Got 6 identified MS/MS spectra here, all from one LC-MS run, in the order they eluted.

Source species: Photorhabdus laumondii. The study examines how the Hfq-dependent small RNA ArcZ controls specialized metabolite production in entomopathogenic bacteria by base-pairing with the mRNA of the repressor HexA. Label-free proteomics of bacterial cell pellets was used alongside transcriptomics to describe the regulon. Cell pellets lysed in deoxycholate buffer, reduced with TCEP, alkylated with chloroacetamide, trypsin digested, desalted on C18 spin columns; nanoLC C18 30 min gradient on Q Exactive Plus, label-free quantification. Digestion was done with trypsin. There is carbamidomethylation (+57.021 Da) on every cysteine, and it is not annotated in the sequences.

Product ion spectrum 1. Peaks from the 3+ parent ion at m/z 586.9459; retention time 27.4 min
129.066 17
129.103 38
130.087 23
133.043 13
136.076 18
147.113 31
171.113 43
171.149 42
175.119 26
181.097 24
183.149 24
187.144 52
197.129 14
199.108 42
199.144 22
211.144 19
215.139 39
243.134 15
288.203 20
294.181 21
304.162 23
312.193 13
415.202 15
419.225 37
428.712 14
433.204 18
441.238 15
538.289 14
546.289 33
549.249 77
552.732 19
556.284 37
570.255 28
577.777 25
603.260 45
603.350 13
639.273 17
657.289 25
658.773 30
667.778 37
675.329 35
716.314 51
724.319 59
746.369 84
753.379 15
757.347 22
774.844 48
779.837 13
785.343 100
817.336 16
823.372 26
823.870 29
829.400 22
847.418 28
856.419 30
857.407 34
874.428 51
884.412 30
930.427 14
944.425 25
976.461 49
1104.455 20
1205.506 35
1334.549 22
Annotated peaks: 147.113 -> y1 +K, 419.225 -> y5, 556.284 -> y6 +H, 716.314 -> y7 +C, 829.400 -> y8 +I, 415.202 -> y8^2, 944.425 -> y9 +D, 1104.455 -> y10 +C, 552.732 -> y10^2, 1205.506 -> y11 +T, 603.260 -> y11^2, 1334.549 -> y12 +E, 667.778 -> y12^2, 724.319 -> y13^2 +L, 774.844 -> y14^2 +T, 823.372 -> y15^2 +P, 549.249 -> y15^3, 211.144 -> b2 +IP, 312.193 -> b3 +T, 930.427 -> b8, 129.103 -> y1-18, 130.087 -> y1-17, 658.773 -> y12-18^2, 294.181 -> b3-18, 183.149 -> a2, 441.238 -> internal-PTLE, 133.043 -> C(cam) immonium, 823.870 -> y15^2 isotope
Putative peptide: IPTLETCDICHGSGAK
Confidence: confident, 99%
Formula: C72H119N21O26S2 | Calculated mass: 1757.8077 Da | Mass error: +4.7 ppm | Order taken from the database: G12-A15

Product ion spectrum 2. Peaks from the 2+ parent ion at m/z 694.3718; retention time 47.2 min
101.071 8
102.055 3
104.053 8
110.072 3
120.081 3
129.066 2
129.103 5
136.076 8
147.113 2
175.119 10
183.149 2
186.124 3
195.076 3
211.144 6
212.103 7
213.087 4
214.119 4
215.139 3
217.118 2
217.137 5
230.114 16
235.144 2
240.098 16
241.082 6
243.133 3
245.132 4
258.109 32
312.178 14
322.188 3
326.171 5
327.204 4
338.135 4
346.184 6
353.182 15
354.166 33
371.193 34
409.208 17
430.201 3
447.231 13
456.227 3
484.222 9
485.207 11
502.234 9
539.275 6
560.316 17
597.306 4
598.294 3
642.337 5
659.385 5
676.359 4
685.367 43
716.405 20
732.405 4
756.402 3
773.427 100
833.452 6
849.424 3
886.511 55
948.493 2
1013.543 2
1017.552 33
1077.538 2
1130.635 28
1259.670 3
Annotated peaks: 175.119 -> y1 +R, 346.184 -> y3 +GN, 447.231 -> y4 +T, 560.316 -> y5 +I, 659.385 -> y6 +V, 716.405 -> y7 +G, 773.427 -> y8 +G, 886.511 -> y9 +L, 1017.552 -> y10 +M, 1130.635 -> y11 +L, 1259.670 -> y12 +E, 258.109 -> b2 +QE, 371.193 -> b3 +L, 502.234 -> b4 +M, 430.201 -> y4-17, 756.402 -> y8-17, 240.098 -> b2-18, 241.082 -> b2-17, 353.182 -> b3-18, 354.166 -> b3-17, 484.222 -> b4-18, 485.207 -> b4-17, 597.306 -> b5-18, 598.294 -> b5-17, 101.071 -> a1, 230.114 -> a2, 685.367 -> precursor-18^2, 214.119 -> internal-GGV, 215.139 -> internal-IT, 217.137 -> internal-LM-28, 243.133 -> internal-EL, 245.132 -> internal-LM, 327.204 -> internal-LGGV, 102.055 -> E immonium, 104.053 -> M immonium
Putative peptide: QELMLGGVITGNR
Confidence: confident, 99%
Formula: C58H102N18O19S | Calculated mass: 1386.7289 Da | Mass error: +0.1 ppm | Order taken from the database: G11-N12

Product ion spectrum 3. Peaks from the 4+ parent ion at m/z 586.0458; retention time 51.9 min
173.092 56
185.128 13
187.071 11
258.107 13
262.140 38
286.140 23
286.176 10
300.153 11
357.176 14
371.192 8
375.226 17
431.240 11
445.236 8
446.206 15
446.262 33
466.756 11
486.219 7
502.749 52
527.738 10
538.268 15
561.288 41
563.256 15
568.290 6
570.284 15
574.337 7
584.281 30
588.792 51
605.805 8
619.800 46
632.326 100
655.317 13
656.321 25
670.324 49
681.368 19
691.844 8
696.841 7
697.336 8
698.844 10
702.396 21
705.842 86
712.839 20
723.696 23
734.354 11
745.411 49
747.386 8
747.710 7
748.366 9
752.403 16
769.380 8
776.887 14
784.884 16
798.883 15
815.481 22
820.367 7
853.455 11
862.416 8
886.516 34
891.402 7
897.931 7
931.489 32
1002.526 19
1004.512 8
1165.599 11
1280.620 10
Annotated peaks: 262.140 -> y2 +DK, 375.226 -> y3 +L, 446.262 -> y4 +A, 561.288 -> y5 +D, 632.326 -> y6 +A, 745.411 -> y7 +L, 931.489 -> y8 +W, 1002.526 -> y9 +A, 1165.599 -> y10 +Y, 1280.620 -> y11 +D, 723.696 -> y19^3, 173.092 -> b2 +TA, 286.176 -> b3 +L, 853.455 -> b8, 588.792 -> b11^2 +AHD, 670.324 -> b12^2 +Y, 705.842 -> b13^2 +A, 798.883 -> b14^2 +W, 656.321 -> b18^3, 696.841 -> b13-18^2, 697.336 -> b13-17^2, 185.128 -> internal-AL, 187.071 -> internal-DA, 258.107 -> internal-ADA, 300.153 -> internal-LAD, 371.192 -> internal-LADA
Putative peptide: TALAQRPDAHDYAWLADALDK
Confidence: confident, 99%
Formula: C104H157N29O33 | Calculated mass: 2340.1499 Da | Mass error: +1.8 ppm | Order taken from the database: T1-A2, A4-D8, A9-H10, D20-K21

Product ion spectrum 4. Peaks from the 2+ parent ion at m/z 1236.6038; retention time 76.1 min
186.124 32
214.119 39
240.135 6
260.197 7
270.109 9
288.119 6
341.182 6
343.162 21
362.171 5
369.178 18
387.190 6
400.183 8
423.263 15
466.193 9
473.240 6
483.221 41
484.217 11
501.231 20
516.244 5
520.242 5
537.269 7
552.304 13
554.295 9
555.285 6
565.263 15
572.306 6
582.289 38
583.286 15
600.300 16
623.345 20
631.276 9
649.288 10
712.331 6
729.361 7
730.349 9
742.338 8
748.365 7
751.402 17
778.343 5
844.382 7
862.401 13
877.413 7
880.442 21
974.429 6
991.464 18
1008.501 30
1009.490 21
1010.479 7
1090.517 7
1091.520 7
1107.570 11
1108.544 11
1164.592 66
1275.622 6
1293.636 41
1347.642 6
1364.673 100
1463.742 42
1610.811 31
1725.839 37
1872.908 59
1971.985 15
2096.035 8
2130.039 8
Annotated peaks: 260.197 -> y2 +IK, 423.263 -> y3 +Y, 552.304 -> y4 +E, 623.345 -> y5 +A, 751.402 -> y6 +Q, 880.442 -> y7 +E, 1008.501 -> y8 +Q, 1107.570 -> y9 +V, 1164.592 -> y10 +G, 1293.636 -> y11 +E, 1364.673 -> y12 +A, 1463.742 -> y13 +V, 1610.811 -> y14 +F, 1725.839 -> y15 +D, 1872.908 -> y16 +F, 1971.985 -> y17 +V, 2130.039 -> y19 +GT, 214.119 -> b2 +NV, 343.162 -> b3 +E, 400.183 -> b4 +G, 501.231 -> b5 +T, 600.300 -> b6 +V, 862.401 -> b8 +FD, 1108.544 -> b10 +FV, 1275.622 -> y11-18, 483.221 -> b5-18, 582.289 -> b6-18, 729.361 -> b7-18, 730.349 -> b7-17, 844.382 -> b8-18, 991.464 -> b9-18, 1090.517 -> b10-18, 186.124 -> a2, 473.240 -> a5, 572.306 -> a6, 270.109 -> internal-EGT-18, 288.119 -> internal-EGT, 362.171 -> internal-VFD, 387.190 -> internal-VEGT, 484.217 -> b5-18 isotope, 583.286 -> b6-18 isotope, 1009.490 -> y8 isotope, 1010.479 -> y8 2nd isotope, 1091.520 -> b10-18 isotope
Putative peptide: NVEGTVFDFVAEGVQEQAEYIK
Confidence: confident, 99%
Formula: C111H166N26O38 | Calculated mass: 2471.1856 Da | Mass error: +3.0 ppm | Order taken from the database: N1-V2, I21-K22

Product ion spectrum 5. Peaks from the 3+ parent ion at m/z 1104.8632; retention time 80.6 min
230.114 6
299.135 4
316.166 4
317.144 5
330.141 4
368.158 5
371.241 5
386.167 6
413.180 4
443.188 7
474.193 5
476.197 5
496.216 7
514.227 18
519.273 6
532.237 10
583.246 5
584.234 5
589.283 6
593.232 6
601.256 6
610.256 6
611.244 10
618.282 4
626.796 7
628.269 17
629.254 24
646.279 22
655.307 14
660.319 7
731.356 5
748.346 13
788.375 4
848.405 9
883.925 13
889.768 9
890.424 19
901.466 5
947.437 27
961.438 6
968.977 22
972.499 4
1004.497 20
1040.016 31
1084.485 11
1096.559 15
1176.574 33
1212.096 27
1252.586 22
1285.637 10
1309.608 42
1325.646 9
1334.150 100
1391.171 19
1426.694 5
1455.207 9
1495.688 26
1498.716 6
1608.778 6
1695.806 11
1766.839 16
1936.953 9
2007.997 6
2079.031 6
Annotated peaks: 519.273 -> y4, 947.437 -> y9, 1252.586 -> y12 +PAH, 626.796 -> y12^2, 1309.608 -> y13 +G, 655.307 -> y13^2, 1495.688 -> y14 +W, 748.346 -> y14^2, 1608.778 -> y15 +L, 1695.806 -> y16 +S, 848.405 -> y16^2, 1766.839 -> y17 +A, 883.925 -> y17^2, 1936.953 -> y19 +GI, 968.977 -> y19^2, 2007.997 -> y20 +A, 1004.497 -> y20^2, 2079.031 -> y21 +A, 1040.016 -> y21^2, 1096.559 -> y22^2 +I, 1176.574 -> y23^2 +C, 1285.637 -> y25^2 +FA, 1334.150 -> y26^2 +P, 1391.171 -> y27^2 +N, 1426.694 -> y28^2 +A, 1455.207 -> y29^2 +G, 1498.716 -> y30^2 +S, 230.114 -> b3 +TAG, 317.144 -> b4 +S, 532.237 -> b7 +SGA, 646.279 -> b8 +N, 961.438 -> b11 +PFA, 618.282 -> y12-17^2, 1325.646 -> y26-17^2, 299.135 -> b4-18, 386.167 -> b5-18, 443.188 -> b6-18, 514.227 -> b7-18, 628.269 -> b8-18, 629.254 -> b8-17, 316.166 -> internal-PFA, 330.141 -> internal-SGAN, 476.197 -> internal-PFAC, 589.283 -> internal-PFACI, 660.319 -> internal-PFACIA
Putative peptide: TAGSSGANPFACIAAGIASLWGPAHGGANEACLR
Confidence: confident, 99%
Formula: C141H218N44O45S2 | Calculated mass: 3311.5564 Da | Mass error: +3.4 ppm | Order taken from the database: T1-G3, F10-A11, G16-I17, P23-H25, G26-E30, A31-R34

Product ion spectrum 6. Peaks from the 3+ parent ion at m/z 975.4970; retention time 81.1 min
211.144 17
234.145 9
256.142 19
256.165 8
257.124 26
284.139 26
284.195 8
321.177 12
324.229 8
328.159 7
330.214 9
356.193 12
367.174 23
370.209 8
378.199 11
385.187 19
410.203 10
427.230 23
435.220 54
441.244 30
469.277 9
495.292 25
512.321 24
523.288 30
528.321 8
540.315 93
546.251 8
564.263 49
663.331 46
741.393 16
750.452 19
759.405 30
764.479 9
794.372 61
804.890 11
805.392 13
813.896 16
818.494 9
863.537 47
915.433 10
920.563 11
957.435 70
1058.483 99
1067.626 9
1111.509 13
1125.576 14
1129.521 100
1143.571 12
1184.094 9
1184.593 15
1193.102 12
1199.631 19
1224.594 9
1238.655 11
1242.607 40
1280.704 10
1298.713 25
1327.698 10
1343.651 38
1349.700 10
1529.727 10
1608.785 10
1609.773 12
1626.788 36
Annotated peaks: 234.145 -> y2 +SK, 321.177 -> y3 +S, 378.199 -> y4 +G, 435.220 -> y5 +G, 564.263 -> y6 +E, 663.331 -> y7 +V, 794.372 -> y8 +M, 957.435 -> y9 +Y, 1058.483 -> y10 +T, 1129.521 -> y11 +A, 1242.607 -> y12 +L, 1343.651 -> y13 +T, 1529.727 -> y14 +W, 1626.788 -> y15 +P, 813.896 -> y15^2, 1193.102 -> y23^2, 256.165 -> b3 +ALA, 441.244 -> b5 +GQ, 540.315 -> b6 +V, 750.452 -> b8 +PL, 863.537 -> b9 +I, 920.563 -> b10 +G, 1067.626 -> b11 +F, 1298.713 -> b14 +SGS, 546.251 -> y6-18, 1111.509 -> y11-18, 1224.594 -> y12-18, 1608.785 -> y15-18, 1609.773 -> y15-17, 804.890 -> y15-18^2, 1184.094 -> y23-18^2, 523.288 -> b6-17, 1280.704 -> b14-18, 512.321 -> a6, 211.144 -> internal-PL, 256.142 -> internal-PW-28, 257.124 -> internal-AGQ, 284.139 -> internal-PW, 284.195 -> internal-LIG, 324.229 -> internal-PLI, 356.193 -> internal-AGQV, 367.174 -> internal-PWT-18, 370.209 -> internal-LAGQ, 385.187 -> internal-PWT, 528.321 -> internal-PLIGF, 805.392 -> y15-18^2 isotope, 1184.593 -> y23-18^2 isotope
Putative peptide: ALAGQVPLIGFSGSPWTLATYMVEGGSSK
Confidence: confident, 99%
Formula: C133H206N32O40S | Calculated mass: 2923.4790 Da | Mass error: -3.4 ppm | Order taken from the database: A1-A3, G4-Q5, P7-L8, S12-S14, S28-K29